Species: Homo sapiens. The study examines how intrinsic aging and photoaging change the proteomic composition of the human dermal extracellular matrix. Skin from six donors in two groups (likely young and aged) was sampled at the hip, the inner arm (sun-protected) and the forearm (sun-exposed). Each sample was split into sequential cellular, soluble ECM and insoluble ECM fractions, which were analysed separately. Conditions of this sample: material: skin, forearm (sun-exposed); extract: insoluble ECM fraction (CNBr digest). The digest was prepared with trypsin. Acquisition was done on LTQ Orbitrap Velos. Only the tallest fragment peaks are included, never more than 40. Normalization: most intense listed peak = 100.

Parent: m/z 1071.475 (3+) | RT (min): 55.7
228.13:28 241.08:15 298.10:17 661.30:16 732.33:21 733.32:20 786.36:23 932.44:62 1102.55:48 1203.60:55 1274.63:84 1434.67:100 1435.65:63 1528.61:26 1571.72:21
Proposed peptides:
1) VQEQC[+57.0215]C[+57.0215]HSQLEELHC[+57.0215]ATGISLANEQDR | good, 90%
Theoretical neutral mass: 3211.4081 Da; Matched intensity: 84%; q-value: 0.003; From protein: Fibulin-1 (FBLN1, P23142); Protein positions: 64-90; Observed mass: 3211.403 Da; Peptide ends: one end was not made by the enzyme; Order not shown by the fragments: V1-Q2, E3-E12, G18-I19, S20-L21, N23-R27
Fragment matches: b2 (228.13), int C[+57.0215]H (298.10), y5 (661.30), y6 (732.33), y14++ (786.36), y8 (932.44), y10 (1102.55), y11 (1203.60), y12 (1274.63), y13 (1434.67), b12 (1528.61), y14 (1571.72)